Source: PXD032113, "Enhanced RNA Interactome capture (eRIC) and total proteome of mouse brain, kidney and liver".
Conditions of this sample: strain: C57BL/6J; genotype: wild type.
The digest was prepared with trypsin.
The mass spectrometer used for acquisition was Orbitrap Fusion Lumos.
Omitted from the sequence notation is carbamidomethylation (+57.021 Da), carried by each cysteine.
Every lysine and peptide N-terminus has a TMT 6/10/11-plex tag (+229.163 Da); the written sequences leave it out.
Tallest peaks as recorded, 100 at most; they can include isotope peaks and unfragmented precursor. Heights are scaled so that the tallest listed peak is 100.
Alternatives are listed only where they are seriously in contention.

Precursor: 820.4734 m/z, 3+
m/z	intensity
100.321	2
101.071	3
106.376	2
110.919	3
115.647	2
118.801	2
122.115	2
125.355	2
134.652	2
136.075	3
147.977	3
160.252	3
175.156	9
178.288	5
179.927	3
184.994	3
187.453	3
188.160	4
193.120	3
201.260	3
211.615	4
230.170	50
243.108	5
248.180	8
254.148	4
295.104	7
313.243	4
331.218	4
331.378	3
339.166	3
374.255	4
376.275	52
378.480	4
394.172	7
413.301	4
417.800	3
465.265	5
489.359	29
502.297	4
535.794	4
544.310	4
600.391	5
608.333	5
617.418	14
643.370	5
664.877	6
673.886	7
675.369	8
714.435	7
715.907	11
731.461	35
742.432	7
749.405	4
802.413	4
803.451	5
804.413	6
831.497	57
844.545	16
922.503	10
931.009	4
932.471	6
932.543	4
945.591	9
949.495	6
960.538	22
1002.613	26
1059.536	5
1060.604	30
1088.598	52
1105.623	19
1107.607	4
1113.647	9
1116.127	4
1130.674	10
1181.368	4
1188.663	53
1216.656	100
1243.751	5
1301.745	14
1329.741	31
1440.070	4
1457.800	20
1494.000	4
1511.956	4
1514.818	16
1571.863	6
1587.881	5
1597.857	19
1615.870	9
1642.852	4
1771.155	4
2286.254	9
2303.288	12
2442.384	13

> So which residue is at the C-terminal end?
Lysine (K)

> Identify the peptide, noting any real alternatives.
EKDEQQLQGTINQLK
Chance of being right: 99%

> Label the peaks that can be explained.
y_1 +K (376.275), y_2 +L (489.359), y_3 +Q (617.418), y_4 +N (731.461), y_5 +I (844.545), y_6 +T (945.591), y_7 +G (1002.613), y_8 +Q (1130.674), y_9 +L (1243.751), b_3 +EKD (831.497), b_4 +E (960.538), b_5 +Q (1088.598), b_6 +Q (1216.656), b_7 +L (1329.741), b_8 +Q (1457.800), b_9 +G (1514.818), b_10 +T (1615.870), y_3-NH3 (600.391), y_4-NH3 (714.435), y_8-NH3 (1113.647), b_5-H2O(2+) (535.794), b_9-NH3(2+) (749.405), b_10-H2O (1597.857), a_1 (331.218), a_4 (932.543), a_5 (1060.604), a_6 (1188.663), a_7 (1301.745), a_10 (1587.881), internal NQ (243.108), imm(Q) (101.071), tag ion (230.170)

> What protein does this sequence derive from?
Early endosome antigen 1 (Eea1, Q8BL66), residues 951 to 965.

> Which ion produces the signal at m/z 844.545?
For m/z 844.545, the assignment is y_5: the last 5 residues (INQLK), charge 1+.

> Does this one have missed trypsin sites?
The missed-cleavage count is 1, with no cut after K2.

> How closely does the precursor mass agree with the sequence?
By calculation the m/z is 820.4739, which means an error of -0.7 ppm.